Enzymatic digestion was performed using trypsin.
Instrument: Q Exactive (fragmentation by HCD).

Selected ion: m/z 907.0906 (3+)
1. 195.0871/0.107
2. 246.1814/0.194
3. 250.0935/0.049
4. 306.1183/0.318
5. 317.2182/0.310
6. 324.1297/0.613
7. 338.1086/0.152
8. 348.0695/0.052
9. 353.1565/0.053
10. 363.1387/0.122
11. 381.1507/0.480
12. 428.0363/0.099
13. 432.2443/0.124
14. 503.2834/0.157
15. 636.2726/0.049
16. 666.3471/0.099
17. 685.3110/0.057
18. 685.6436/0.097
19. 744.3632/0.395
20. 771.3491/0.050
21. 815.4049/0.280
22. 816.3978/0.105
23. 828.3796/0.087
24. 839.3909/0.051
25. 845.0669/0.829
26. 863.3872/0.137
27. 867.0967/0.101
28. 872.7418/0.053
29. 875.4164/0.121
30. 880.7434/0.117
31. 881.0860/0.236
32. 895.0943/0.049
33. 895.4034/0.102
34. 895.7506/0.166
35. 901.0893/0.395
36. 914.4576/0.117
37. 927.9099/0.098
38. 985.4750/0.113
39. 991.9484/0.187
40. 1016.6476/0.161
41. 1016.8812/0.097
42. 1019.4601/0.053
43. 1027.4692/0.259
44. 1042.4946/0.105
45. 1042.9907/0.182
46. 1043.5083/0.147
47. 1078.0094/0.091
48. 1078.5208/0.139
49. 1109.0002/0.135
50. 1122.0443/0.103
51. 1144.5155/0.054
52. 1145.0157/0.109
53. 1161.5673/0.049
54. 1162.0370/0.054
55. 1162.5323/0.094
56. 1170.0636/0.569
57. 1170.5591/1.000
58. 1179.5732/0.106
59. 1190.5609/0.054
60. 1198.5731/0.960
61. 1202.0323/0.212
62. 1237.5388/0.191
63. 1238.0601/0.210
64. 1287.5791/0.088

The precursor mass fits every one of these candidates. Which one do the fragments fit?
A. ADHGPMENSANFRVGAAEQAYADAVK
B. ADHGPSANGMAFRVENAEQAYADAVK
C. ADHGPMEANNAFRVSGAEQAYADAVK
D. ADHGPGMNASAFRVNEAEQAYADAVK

B
Ion matches (b and y): 17 for A, 22 for B, 17 for C and 17 for D.

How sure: confident, 99%
Assigned peaks:
246.1814  y(2)
317.2182  y(3)
432.2443  y(4)
503.2834  y(5)
666.3471  y(6)
1179.5732  y(11)
985.4750  y(18) 2+
1042.4946  y(19) 2+
1078.0094  y(20) 2+
1170.0636  y(22) 2+
1198.5731  y(23) 2+
845.0669  y(24) 3+
324.1297  b(3)
381.1507  b(4)
636.2726  b(7)
863.3872  b(17) 2+
927.9099  b(18) 2+
991.9484  b(19) 2+
1027.4692  b(20) 2+
1109.0002  b(21) 2+
1144.5155  b(22) 2+
1202.0323  b(23) 2+
1237.5388  b(24) 2+
1161.5673  y(11)-H2O
1162.5323  y(11)-NH3
306.1183  b(3)-H2O
363.1387  b(4)-H2O
353.1565  a(4)
901.0893  prec-H2O 3+
195.0871  internal HG
1042.9907  y(19) 2+ iso1
1145.0157  b(22) 2+ iso1
1170.5591  y(22) 2+ iso1